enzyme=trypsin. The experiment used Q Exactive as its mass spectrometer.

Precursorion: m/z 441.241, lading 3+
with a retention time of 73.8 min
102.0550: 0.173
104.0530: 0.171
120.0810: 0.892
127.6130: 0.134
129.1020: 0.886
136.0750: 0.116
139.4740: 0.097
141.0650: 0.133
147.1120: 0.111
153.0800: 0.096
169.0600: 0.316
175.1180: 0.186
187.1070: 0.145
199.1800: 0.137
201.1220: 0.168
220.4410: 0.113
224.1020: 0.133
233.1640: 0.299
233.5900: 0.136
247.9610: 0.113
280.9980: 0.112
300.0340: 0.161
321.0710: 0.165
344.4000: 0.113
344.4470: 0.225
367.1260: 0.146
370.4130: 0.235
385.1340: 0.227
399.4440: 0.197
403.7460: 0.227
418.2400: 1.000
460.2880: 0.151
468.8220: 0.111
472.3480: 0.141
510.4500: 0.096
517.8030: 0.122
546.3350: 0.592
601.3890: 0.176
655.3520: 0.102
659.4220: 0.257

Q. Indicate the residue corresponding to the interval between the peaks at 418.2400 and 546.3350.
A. Spacing 128.0950 -> lysine (K), residue mass 128.0950.

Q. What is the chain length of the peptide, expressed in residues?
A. Its length is 12 residues.

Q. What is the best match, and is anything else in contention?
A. EGTDLFLKSGVR
Confidence: 0.99

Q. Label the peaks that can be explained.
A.
ion	m/z
a1	102.0550
imm F	120.0810
b2-H2O	169.0600
y1	175.1180
b4-H2O	385.1340
y7^2+	403.7460
y4	418.2400
y8^2+	460.2880
y9^2+	517.8030
y5	546.3350
y6	659.4220